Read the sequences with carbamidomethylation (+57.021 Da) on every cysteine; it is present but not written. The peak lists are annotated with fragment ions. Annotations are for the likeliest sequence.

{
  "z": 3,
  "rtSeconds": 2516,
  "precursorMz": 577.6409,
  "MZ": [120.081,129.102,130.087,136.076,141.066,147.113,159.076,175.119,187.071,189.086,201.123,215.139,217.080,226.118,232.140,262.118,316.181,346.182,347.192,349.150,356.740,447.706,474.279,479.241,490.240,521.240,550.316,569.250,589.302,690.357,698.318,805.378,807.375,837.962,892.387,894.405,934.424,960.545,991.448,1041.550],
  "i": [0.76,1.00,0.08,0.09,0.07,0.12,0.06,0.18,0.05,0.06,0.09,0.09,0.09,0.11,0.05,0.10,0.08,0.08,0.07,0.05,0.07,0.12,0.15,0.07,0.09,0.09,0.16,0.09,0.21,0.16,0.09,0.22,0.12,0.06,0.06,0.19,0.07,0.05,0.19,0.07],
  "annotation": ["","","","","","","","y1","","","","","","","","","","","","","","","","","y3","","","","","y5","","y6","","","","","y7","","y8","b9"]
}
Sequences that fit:
1. KIKEQLGEDISWER (good, 90%)
Mods: none | Calculated monoisotopic mass: 1729.8999 Da | Intensity explained: 17% | From protein: DNA mismatch repair protein MutL (Ferpe_1971, H9UES6) | Position in protein: 53-66 | Protein's organism: Fervidobacterium pennivorans | Observed mass: 1729.901 Da

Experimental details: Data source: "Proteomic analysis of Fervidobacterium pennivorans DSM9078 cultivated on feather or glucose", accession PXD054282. The material is from Fervidobacterium pennivorans DSM 9078. The study asks which enzymes the thermophilic anaerobe Fervidobacterium pennivorans DSM 9078 uses to degrade chicken feather keratin. Cells were grown with feather or glucose as the sole carbon source, and both the cellular proteome and the exoproteome were analysed by label-free shotgun proteomics. Sample details: strain: DSM 9078; genome: CP003260. The digesting enzyme was trypsin. For these measurements the instrument was Orbitrap Exploris 480.